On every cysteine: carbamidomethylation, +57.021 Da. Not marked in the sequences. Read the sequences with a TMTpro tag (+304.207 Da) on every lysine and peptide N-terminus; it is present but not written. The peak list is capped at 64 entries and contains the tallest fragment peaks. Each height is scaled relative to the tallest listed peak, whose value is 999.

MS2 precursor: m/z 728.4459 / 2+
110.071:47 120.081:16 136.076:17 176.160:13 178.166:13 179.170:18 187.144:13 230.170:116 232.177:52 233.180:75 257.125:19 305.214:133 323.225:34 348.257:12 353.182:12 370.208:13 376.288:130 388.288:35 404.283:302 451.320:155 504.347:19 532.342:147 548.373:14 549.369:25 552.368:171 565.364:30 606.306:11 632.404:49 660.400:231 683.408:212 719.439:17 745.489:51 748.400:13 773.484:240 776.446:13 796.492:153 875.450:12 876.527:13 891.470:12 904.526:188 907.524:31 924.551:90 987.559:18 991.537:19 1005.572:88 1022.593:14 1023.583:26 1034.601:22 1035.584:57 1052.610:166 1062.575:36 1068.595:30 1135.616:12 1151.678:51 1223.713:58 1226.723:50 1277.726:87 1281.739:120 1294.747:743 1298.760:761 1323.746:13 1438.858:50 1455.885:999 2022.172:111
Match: VQQLMTK (confident)
Mods: only the fixed ones | Molecular formula: C52[13C]14H116N12[15N]4O17S | Monoisotopic mass: 1454.8776 Da | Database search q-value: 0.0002 | Order not fixed by the main ion series: none
Peaks accounted for:
- 1455.89: precursor+
- 404.28: b1+
- 773.48: b4+
- 660.40: b3+
- 683.41: y3+
- 904.53: b5+
- 552.37: y2+
- 1052.61: y6+
- 451.32: y1+
- 796.49: y4+
- 532.34: b2+
- 305.21: cleaved tag
- 376.29: a1+
- 924.55: y5+
- 1005.57: b6+
- 1035.58: y6-NH3+
- 745.49: a4+
- 632.40: a3+
- 907.52: y5-NH3+
- 1034.60: y6-H2O+
- 504.35: a2+
- 987.56: b6-H2O+
- 719.44: precursor-H2O++
- 370.21: int QQL
- 876.53: a5+

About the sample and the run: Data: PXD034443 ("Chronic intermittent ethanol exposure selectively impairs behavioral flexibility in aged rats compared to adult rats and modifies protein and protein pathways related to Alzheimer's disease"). Sample origin: Rattus norvegicus. Recorded for this sample: material: hippocampus; time: aged (70 weeks old at start); tmt mix: ethanol gavage and water gavage rats; fraction: 16. The sample was digested using trypsin. What were the spectra measured on? Q Exactive HF.